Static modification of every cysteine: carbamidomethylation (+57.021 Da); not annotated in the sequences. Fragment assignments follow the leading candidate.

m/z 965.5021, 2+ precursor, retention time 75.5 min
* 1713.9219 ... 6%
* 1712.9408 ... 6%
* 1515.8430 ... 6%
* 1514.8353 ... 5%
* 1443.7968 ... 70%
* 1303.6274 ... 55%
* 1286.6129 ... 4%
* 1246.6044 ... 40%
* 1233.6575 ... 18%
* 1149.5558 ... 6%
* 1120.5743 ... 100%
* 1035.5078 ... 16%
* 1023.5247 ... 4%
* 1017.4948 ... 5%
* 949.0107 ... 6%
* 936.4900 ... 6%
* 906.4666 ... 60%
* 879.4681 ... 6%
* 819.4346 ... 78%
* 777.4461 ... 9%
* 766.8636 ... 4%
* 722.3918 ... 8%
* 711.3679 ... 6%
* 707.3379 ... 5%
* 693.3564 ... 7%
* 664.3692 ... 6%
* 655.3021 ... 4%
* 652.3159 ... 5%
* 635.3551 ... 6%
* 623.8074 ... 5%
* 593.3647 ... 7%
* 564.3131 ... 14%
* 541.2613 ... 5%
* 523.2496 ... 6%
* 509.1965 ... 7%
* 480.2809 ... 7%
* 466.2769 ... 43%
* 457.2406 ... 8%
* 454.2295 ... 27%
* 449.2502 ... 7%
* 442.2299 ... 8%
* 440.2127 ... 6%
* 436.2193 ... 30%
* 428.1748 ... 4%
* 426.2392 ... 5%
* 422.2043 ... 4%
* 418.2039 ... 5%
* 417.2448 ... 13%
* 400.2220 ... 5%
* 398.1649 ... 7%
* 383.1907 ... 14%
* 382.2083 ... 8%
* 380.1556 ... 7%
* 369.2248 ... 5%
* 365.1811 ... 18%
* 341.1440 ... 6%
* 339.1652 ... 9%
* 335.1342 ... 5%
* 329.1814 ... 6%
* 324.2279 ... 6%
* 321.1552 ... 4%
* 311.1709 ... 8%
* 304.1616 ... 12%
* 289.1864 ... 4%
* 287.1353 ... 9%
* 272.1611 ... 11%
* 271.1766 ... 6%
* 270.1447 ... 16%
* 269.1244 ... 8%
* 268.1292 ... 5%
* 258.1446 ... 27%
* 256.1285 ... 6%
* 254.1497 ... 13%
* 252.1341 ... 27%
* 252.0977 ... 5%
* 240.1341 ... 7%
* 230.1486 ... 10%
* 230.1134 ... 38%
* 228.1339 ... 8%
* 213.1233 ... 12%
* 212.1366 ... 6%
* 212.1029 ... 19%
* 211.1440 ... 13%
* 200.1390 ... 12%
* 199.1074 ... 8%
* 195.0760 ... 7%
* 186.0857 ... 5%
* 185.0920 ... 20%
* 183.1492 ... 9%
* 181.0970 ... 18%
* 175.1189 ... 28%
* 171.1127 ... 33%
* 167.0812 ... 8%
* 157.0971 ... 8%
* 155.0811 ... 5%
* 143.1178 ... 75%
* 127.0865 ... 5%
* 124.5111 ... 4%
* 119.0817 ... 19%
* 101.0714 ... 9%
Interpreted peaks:
| m/z | ion |
|---|---|
| 101.07 | imm Q |
| 175.12 | y1 |
| 211.14 | b2-NH3 |
| 254.15 | GIT-H2O internal |
| 256.13 | PSA internal |
| 269.12 | GPN internal |
| 272.16 | GIT internal |
| 287.14 | y2-NH3 |
| 304.16 | y2 |
| 341.14 | PNE internal |
| 398.16 | GPNE internal |
| 400.22 | y3-NH3 |
| 417.24 | y3 |
| 428.17 | PNES internal |
| 564.31 | y4 |
| 623.81 | y11++ |
| 635.36 | y5 |
| 652.32 | y12++ |
| 707.34 | y13-H2O++ |
| 766.86 | y14++ |
| 819.43 | y7 |
| 906.47 | y8 |
| 1017.49 | y9-H2O |
| 1035.51 | y9 |
| 1149.56 | y10 |
| 1246.60 | y11 |
| 1303.63 | y12 |
Best hit: VKGITQGPNESPSAFLER, very strong, 99%
Mods: none
Formula: C84H136N24O28
Error: -3.1 ppm
Cleavages seen: 12 of 17
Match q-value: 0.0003
Precursor neutral mass: 1928.990 Da
Residues the ladder does not order: V1-I4, T5-Q6, P12-S13

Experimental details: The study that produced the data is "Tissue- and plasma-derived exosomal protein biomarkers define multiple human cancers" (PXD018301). The study's record names Homo sapiens and Mus musculus. Conditions of this sample: strain: Pan02 (pancreatic cancer cell line); material: exosomes from cell culture supernatant; extract: sequential ultracentrifugation, tryptic digest. Enzymatic digestion was performed using trypsin. The technique used to fragment the peptides was HCD.